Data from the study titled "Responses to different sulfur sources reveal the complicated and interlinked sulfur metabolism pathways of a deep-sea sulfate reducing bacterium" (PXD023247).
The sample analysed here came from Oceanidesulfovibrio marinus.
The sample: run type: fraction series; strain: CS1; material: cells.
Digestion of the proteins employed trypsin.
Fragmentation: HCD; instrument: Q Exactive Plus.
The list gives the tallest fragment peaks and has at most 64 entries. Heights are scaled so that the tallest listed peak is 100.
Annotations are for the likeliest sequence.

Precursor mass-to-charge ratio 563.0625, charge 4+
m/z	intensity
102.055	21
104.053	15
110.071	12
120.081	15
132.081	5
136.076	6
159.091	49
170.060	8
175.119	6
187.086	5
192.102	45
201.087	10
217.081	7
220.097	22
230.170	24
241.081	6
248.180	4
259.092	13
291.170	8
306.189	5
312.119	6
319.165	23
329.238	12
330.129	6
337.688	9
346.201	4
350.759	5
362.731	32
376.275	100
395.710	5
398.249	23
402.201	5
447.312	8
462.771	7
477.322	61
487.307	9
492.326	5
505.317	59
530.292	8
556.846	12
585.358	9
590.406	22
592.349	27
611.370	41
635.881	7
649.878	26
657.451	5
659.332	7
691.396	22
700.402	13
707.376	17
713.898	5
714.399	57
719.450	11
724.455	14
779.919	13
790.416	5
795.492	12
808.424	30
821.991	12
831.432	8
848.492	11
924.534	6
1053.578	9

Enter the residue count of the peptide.
The peptide has 12 residues.

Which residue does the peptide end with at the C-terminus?
Lysine, i.e. K.

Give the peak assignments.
{"376.275": "y1+ +K[TMT6plex]", "505.317": "y2+ +E", "691.396": "y3+ +W", "346.201": "y3++", "350.759": "b2++ +[TMT6plex]-IK[TMT6plex]", "492.326": "b4++ +PW", "556.846": "b5++ +E", "585.358": "b6++ +G", "649.878": "b7++ +E", "714.399": "b8++ +E", "779.919": "b9++ +M", "487.307": "y2-H2O+", "337.688": "y3-NH3++", "102.055": "immonium E", "104.053": "immonium M", "159.091": "immonium W", "230.170": "intact tag"}

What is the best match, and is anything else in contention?
[TMT6plex]-IK[TMT6plex]PWEGEEMWEK[TMT6plex]
Reliability: 99%

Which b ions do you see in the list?
b2, b4, b5, b6, b7, b8 and b9.

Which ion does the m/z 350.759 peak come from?
At m/z 350.759: b2++, corresponding to the first 2 residues (IK), charge 2+.